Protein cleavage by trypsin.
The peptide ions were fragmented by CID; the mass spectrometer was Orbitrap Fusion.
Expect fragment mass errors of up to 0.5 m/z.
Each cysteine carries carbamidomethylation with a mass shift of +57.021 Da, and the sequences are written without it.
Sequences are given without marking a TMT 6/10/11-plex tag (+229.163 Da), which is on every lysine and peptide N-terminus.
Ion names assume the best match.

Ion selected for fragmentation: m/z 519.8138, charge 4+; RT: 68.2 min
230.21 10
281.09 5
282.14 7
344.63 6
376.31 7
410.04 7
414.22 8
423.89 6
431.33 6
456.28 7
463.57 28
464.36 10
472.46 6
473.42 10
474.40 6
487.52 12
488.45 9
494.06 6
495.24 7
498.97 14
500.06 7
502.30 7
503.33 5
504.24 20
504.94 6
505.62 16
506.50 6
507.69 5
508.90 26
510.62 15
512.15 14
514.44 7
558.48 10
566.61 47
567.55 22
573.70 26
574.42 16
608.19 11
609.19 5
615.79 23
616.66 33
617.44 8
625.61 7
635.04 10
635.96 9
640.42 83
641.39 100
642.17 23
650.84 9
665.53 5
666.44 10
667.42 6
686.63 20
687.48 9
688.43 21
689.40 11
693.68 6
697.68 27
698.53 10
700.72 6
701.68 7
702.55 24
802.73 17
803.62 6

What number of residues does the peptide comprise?
Number of residues: 14.

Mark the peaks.
y1 (376.31); b2-NH3 (456.28); b2 or b6++ (473.42); y8++ (566.61); y3-NH3 (574.42); y9++ (615.79); b4-H2O (665.53); b4-NH3 (666.44); y4 (688.43); y4 iso1 (689.40); y10++ (697.68); y12++ (802.73)

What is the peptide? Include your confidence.
SRPIYVSTVRPQSK
Estimated confidence: confident
Other candidates: none found

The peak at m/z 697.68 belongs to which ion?
m/z: 697.68 | Ion: y10++ | Description: the last 10 residues (YVSTVRPQSK), charge 2+

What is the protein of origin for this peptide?
VWFA and cache domain-containing protein 1 (CACHD1, Q5VU97), residues 214 to 227.

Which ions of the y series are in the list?
y1, y4, y8, y9, y10 and y12.

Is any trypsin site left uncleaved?
No site was missed.